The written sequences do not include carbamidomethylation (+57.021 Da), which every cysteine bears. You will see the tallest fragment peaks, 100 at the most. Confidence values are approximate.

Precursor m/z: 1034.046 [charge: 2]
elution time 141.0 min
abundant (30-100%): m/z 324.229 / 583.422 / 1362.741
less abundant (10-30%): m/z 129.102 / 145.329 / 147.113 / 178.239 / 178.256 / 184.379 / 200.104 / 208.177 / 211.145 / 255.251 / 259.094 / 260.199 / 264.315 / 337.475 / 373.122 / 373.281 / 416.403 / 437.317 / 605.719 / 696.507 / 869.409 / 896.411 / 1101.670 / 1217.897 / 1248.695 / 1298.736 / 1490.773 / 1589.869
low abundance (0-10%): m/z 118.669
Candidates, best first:
1. AAGLTYQNM[Oxidation]FEELPIIIK | 0.99
Chemical formula: C95H151N21O28S
Intensity explained: 64%
Bonds covered: 9 of 17
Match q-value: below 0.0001
Identified fragments: 147.113 y1, 260.199 y2, 373.281 y3, 583.422 y5, 696.507 y6, 1101.670 y9, 1248.695 y10, 1362.741 y11, 200.104 b3, 129.102 y1-H2O, 1298.736 y11-CH4SO, 1589.869 y13-CH4SO, 211.145 int LP, 259.094 int EE, 324.229 int LPI, 437.317 int LPII

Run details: The biological material was derived from Caenorhabditis elegans. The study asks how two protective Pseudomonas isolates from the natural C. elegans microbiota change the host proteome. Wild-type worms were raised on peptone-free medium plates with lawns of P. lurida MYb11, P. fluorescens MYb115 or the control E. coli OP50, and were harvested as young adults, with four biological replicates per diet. Sample conditions: material: whole body; genotype: wild type; treatment: Escherichia coli OP50 (control); time: 12 h post L4 (young adult); medium: peptone-free medium plates. enzyme=trypsin. Note that the data were acquired on Orbitrap Fusion Lumos with HCD fragmentation.